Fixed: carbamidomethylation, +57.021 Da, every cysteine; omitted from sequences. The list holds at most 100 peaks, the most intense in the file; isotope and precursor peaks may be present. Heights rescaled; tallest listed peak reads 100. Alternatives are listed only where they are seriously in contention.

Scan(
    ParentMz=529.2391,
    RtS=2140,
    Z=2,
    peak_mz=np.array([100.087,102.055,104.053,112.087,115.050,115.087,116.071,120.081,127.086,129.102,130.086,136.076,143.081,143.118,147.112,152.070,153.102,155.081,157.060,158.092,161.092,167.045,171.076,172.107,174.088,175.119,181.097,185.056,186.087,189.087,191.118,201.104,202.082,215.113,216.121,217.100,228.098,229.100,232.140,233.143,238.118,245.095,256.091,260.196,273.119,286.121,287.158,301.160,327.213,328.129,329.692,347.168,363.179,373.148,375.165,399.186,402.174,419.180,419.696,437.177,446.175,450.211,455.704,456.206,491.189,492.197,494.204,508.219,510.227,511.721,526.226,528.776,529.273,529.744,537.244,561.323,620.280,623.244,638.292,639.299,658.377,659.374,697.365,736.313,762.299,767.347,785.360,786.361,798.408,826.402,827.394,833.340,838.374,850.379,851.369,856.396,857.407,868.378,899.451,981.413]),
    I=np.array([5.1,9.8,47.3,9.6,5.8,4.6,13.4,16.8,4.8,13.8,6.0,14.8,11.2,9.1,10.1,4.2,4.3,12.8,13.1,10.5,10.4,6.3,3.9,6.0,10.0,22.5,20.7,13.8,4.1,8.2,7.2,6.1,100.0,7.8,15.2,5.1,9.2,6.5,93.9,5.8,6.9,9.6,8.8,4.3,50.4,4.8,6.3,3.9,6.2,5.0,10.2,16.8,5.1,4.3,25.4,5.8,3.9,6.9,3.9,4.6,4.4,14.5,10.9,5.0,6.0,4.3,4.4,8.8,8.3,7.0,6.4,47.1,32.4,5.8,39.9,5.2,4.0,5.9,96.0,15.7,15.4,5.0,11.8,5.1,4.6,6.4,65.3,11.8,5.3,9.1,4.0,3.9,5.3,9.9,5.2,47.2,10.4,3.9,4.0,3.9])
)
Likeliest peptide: SNAFTSSMGR
Match confidence: 0.99
PTMs: none
Molecular formula: C42H68N14O16S
Calculated monoisotopic mass: 1056.4658 Da
Backbone bonds with an ion: 8 of 9
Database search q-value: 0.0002
Order taken from the database: S1-N2
Peak annotations:
104.053,immonium M
112.087,immonium R-NH3
120.081,immonium F
158.092,y1-NH3
161.092,TS-CO internal
171.076,TS-H2O internal
174.088,a2
175.119,y1
185.056,b2-NH3
186.087,NA internal
189.087,TS internal
202.082,b2
215.113,y2-NH3
232.140,y2
233.143,y2 M+1
256.091,b3-NH3
273.119,b3
363.179,y3
402.174,b4-H2O
419.696,y8-H2O++
450.211,y4
537.244,y5
620.280,y6-H2O
638.292,y6
639.299,y6 M+1
767.347,y7-H2O
785.360,y7
786.361,y7 M+1
856.396,y8
857.407,y8 M+1

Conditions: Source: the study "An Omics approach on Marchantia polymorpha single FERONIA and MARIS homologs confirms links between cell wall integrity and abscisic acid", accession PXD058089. Biological source: Marchantia polymorpha. Sample details: run type: fraction series; material: thallus with rhizoids; pooled conditions: Tak-1, Tak-2, Mpfer-1, Mpmri-1; extract: strong cation exchange fractionation; fraction: SCX fraction 7. Digestion protease: trypsin. Instrument used: Q Exactive Plus. Fragmentation used: HCD.